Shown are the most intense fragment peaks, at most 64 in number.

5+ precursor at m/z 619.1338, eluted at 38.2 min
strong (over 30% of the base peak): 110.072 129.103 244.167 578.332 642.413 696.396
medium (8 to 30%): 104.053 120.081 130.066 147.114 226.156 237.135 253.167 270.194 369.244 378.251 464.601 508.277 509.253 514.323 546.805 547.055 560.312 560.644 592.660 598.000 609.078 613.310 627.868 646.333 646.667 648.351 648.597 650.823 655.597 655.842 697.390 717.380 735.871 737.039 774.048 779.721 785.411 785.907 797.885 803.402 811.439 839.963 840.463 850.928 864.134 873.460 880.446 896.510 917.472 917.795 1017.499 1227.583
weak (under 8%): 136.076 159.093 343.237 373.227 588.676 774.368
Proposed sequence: IRPFKIEGVDVHMVGLPWHYGWMVPK
Est. probability: 99%
PTMs: none
Calculated mass: 3090.6088 Da
Mass error: +7.7 ppm
Intensity explained: 77%
Protein match: Formate dehydrogenase, alpha subunit, selenocysteine-containing (fdnG-1, Q72EJ1)
Location: 947-972
Taxon: Nitratidesulfovibrio vulgaris
Precursor neutral mass: 3090.633 Da
Stretches of unproven order: I1-R2, P3-F4, E7-D10, P17-W18, G21-W22
Fragment matches:
147.114 → y1
244.167 → y2
343.237 → y3
717.380 → y6
880.446 → y7
1017.499 → y8
509.253 → y8++
650.823 → y10++
735.871 → y12++
785.411 → y13++
850.928 → y14++
613.310 → y15+++
646.333 → y16+++
779.721 → y20+++
270.194 → b2
514.323 → b4
642.413 → b5
378.251 → b6++
578.332 → b10++
627.868 → b11++
696.396 → b12++
464.601 → b12+++
508.277 → b13+++
839.963 → b15++
560.312 → b15+++
896.510 → b16++
598.000 → b16+++
873.460 → b22+++
129.103 → y1-H2O
226.156 → y2-H2O
253.167 → b2-NH3
369.244 → b6-H2O++
237.135 → int(VH)
373.227 → int(PFK)
104.053 → M immonium
110.072 → H immonium
120.081 → F immonium
136.076 → Y immonium
159.093 → W immonium
560.644 → b15+++ iso1
646.667 → y16+++ iso1
785.907 → y13++ iso1
840.463 → b15++ iso1

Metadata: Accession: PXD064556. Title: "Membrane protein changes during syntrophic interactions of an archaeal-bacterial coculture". The study covers Nitratidesulfovibrio vulgaris str. Hildenborough and Methanococcus maripaludis S2. Conditions of this sample: material: whole cells; medium: CCMA medium, anaerobic, 37 °C; time: stationary phase. The digestion used trypsin. The spectra come from Orbitrap Exploris 480, and fragmentation was by HCD.